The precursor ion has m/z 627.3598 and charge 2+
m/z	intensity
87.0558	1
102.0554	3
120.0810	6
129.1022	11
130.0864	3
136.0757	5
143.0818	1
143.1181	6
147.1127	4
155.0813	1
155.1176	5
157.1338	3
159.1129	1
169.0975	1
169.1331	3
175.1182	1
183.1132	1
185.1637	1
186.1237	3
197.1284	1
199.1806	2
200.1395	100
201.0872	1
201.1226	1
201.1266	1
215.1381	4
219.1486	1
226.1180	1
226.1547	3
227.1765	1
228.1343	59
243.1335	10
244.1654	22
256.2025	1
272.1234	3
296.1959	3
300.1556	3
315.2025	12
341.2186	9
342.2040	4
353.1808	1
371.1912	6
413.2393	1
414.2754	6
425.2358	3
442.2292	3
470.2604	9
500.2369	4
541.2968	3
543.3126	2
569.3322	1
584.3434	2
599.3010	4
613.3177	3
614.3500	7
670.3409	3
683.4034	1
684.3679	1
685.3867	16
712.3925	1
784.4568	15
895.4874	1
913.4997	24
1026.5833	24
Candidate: [Carbamidomethyl]-GLIEVAAEVAPK - favoured
Annotated peaks:
a1	87.0558
imm(E)	102.0554
y1-H2O	129.1022
y1-NH3	130.0864
AA internal	143.0818
y1	147.1127
AP internal	169.0975
LI-CO internal	199.1806
a2	200.1395
AE internal	201.0872
IE-CO internal	215.1381
y2-H2O	226.1547
LI internal	227.1765
b2	228.1343
IE internal	243.1335
y2	244.1654
AAE internal	272.1234
EVA internal	300.1556
y3	315.2025
b3	341.2186
IEV internal	342.2040
EVAA internal	371.1912
IEVA internal	413.2393
y4	414.2754
b4	470.2604
y5	543.3126
b5	569.3322
y6	614.3500
y7	685.3867
y8	784.4568
y9-H2O	895.4874
y9	913.4997
y10	1026.5833

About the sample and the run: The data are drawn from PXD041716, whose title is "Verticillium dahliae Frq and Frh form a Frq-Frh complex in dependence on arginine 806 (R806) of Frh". The sample derives from Verticillium dahliae JR2. Sample conditions: strain: JR2; material: mycelium; medium: simulated xylem medium; time: 2 days; extract: GFP pull-down eluate. The digesting enzyme was trypsin. Mass spectrometer: Q Exactive HF. Charge deconvolution was applied to those fragments whose charge was readable.